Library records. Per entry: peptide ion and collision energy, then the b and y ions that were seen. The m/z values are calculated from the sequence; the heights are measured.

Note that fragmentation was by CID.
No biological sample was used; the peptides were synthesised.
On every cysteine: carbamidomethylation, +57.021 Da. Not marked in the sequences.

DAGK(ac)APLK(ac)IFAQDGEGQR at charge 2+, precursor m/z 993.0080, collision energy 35
360.20 6 y3
414.20 7 b4
485.24 19 b5
489.24 1 y4
546.26 14 y5
661.29 20 y6
695.37 5 b7
750.89 15 y13^2
786.41 20 y14^2
789.35 19 y7
841.92 1 b16^2
860.39 36 y8
865.48 22 b8
871.47 3 y15^2
899.98 22 y16^2
935.49 4 y17^2
978.56 32 b9
1007.45 60 y9
1120.54 42 y10
1125.63 21 b10
1196.67 14 b11
1290.64 21 y11
1324.73 12 b12
1403.73 2 y12
1439.75 9 b13
1496.77 1 b14
1500.78 100 y13
1571.82 27 y14
1625.82 8 b15
1682.84 1 b16
1810.90 4 b17

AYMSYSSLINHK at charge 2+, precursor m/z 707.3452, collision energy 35
235.11 18 b2
284.17 10 y2
366.15 6 b3
398.21 29 y3
399.73 6 y7^2
453.18 18 b4
481.26 4 y8^2
511.30 25 y4
524.77 29 y9^2
590.29 100 y10^2
616.24 8 b5
624.38 21 y5
634.29 2 b11^2
671.83 17 y11^2
711.41 4 y6
790.31 3 b7
798.45 88 y7
903.39 10 b8
961.51 57 y8
1016.48 9 b9
1048.54 75 y9
1130.52 4 b10
1179.58 26 y10
1267.58 13 b11

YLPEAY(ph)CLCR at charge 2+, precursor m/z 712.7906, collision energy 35
574.72 100 y8^2
851.29 2 y5
922.33 2 y6
1148.43 5 y8

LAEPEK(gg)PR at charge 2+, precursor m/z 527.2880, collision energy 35
175.12 1 y1
185.13 23 b2
272.17 22 y2
314.17 21 b3
370.71 58 y5^2
411.22 1 b4
435.23 14 y6^2
440.23 3 b7^2
470.75 19 y7^2
514.31 7 y3
540.27 2 b5
643.35 3 y4
740.40 100 y5
782.40 5 b6
869.45 8 y6

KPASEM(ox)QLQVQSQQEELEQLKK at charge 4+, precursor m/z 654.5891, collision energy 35
330.65 1 b6^2
339.53 2 y8^3
394.68 5 b7^2
451.23 13 b8^2
496.59 3 y12^3
513.27 2 b5
515.26 14 b9^2
529.62 7 y13^3
564.79 9 b10^2
572.81 4 y9^2
610.00 8 y15^3
628.82 3 b11^2
636.84 4 y10^2
660.30 2 b6
680.36 16 y11^2
701.70 2 y17^3
736.36 12 b13^2
744.39 22 y12^2
744.71 25 y18^3
773.72 10 y19^3
788.36 9 b7
793.92 69 y13^2
797.40 2 y20^3
829.75 2 y21^3
857.95 100 y14^2
901.44 8 b8
914.49 12 y15^2
978.52 3 y16^2
1029.50 2 b9

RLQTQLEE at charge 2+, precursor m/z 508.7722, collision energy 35
148.06 10 y1
270.19 3 b2
277.10 15 y2
314.18 2 b5^2
370.72 14 b6^2
390.19 18 y3
398.25 18 b3
435.25 71 b7^2
499.30 62 b4
518.25 2 y4
619.29 12 y5
627.36 36 b5
740.44 67 b6
747.35 2 y6
869.48 100 b7

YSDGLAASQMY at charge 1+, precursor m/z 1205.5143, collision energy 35
423.15 2 b4
441.18 1 y3
528.21 5 y4
536.24 4 b5
599.25 7 y5
607.27 12 b6
670.29 13 y6
678.31 26 b7
765.34 13 b8
783.37 3 y7
840.39 9 y8
893.40 48 b9
955.42 6 y9
1024.44 100 b10
1042.45 2 y10

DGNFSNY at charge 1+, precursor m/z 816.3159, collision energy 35
287.10 26 b3
296.12 7 y2
383.16 17 y3
434.17 77 b4
521.20 67 b5
530.22 35 y4
635.24 100 b6
644.27 13 y5
701.29 3 y6

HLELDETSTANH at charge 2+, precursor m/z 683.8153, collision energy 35
251.15 50 b2
270.12 12 y2
341.16 12 y3
380.19 12 b3
437.68 4 y8^2
442.20 8 y4
493.28 20 b4
494.22 4 y9^2
529.24 11 y5
549.26 3 b10^2
606.28 3 b11^2
608.30 27 b5
615.29 2 y11^2
630.28 23 y6
737.35 10 b6
759.33 23 y7
838.39 9 b7
874.35 27 y8
925.43 7 b8
987.44 35 y9
1026.47 8 b9
1097.51 11 b10
1116.48 100 y10
1211.55 39 b11
1229.56 18 y11

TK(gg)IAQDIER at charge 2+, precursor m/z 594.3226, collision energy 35
175.12 2 y1
304.16 6 y2
344.19 26 b2
366.19 2 y6^2
417.25 13 y3
422.73 1 y7^2
457.28 33 b3
528.31 11 b4
532.27 16 y4
543.80 9 y8^2
656.37 5 b5
660.33 19 y5
731.37 72 y6
771.40 7 b6
844.45 100 y7
884.48 4 b7
1013.53 5 b8

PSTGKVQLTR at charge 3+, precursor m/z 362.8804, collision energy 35
138.59 2 y2^2
175.12 2 y1
185.09 9 b2
259.16 1 y4^2
276.17 6 y2
286.14 5 b3
308.69 4 y5^2
343.16 2 b4
349.70 3 b7^2
372.74 3 y6^2
389.25 9 y3
401.25 14 y7^2
451.77 100 y8^2
456.76 9 b9^2
471.26 3 b5
495.29 97 y9^2
517.31 10 y4
616.38 8 y5

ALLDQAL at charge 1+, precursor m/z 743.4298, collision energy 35
298.21 4 b3
331.20 4 y3
413.24 5 b4
446.22 7 y4
541.30 31 b5
559.31 9 y5
612.34 100 b6
672.39 2 y6

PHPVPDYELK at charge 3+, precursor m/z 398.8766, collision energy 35
147.11 1 y1
216.12 10 b4^2
235.12 14 b2
260.20 5 y2
276.66 2 y4^2
322.16 5 b6^2
382.69 100 y6^2
389.24 9 y3
403.70 2 b7^2
431.24 57 b4
432.23 15 y7^2
468.22 9 b8^2
480.76 2 y8^2
524.76 3 b9^2
552.30 6 y4
643.32 1 b6
667.33 3 y5
764.38 12 y6

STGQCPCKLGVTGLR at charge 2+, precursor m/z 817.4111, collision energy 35
345.22 3 y3
374.17 3 b4
446.27 11 y4
502.29 1 y9^2
516.73 2 b9^2
534.20 6 b5
545.34 4 y5
550.82 5 y10^2
602.36 41 y6
631.25 20 b6
694.86 3 y12^2
715.45 30 y7
723.37 41 y13^2
773.90 8 y14^2
791.28 6 b7
843.54 10 y8
919.38 3 b8
1003.57 6 y9
1032.46 11 b9
1089.48 2 b10
1100.62 100 y10
1188.55 6 b11
1260.66 18 y11
1289.60 2 b12
1445.74 1 y13
1459.70 3 b14